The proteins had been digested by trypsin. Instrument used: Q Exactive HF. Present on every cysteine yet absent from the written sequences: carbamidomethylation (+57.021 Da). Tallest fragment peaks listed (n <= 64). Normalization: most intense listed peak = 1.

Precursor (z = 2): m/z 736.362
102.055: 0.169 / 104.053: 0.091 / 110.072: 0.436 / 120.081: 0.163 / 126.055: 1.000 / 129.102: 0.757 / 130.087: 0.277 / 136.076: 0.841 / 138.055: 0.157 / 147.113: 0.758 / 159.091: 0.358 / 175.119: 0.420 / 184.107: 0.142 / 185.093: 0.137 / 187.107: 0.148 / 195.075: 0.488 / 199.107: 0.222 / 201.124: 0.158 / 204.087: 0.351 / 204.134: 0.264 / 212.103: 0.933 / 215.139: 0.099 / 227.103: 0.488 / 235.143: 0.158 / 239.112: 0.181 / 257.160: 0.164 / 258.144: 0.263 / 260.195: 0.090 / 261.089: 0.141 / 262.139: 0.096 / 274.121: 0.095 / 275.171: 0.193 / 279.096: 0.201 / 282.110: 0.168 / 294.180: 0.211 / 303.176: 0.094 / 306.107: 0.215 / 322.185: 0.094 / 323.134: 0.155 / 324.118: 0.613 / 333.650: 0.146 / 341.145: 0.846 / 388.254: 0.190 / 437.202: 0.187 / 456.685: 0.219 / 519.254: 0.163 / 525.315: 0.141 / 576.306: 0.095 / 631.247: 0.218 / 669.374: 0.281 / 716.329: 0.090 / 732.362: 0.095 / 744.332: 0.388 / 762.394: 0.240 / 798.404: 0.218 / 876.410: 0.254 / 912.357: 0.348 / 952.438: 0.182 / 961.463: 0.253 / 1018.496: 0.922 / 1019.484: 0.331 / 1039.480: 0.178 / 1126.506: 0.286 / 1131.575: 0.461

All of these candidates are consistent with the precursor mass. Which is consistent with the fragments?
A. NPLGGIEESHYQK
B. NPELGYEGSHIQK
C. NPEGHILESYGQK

The answer is B, NPELGYEGSHIQK. Matched b and y fragment ions: 3 for A, 11 for B and 5 for C.

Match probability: 99%
Fragment matches: 102.055 imm E; 110.072 imm H; 129.102 y1-H2O; 130.087 y1-NH3; 136.076 imm Y; 147.113 y1; 184.107 a2; 195.075 b2-NH3; 199.107 int PE-CO; 212.103 b2; 227.103 int PE; 257.160 y2-H2O; 258.144 y2-NH3; 275.171 y2; 323.134 b3-H2O; 324.118 b3-NH3; 341.145 b3; 388.254 y3; 437.202 b4-NH3; 525.315 y4; 669.374 y6; 798.404 y7; 961.463 y8; 1018.496 y9; 1131.575 y10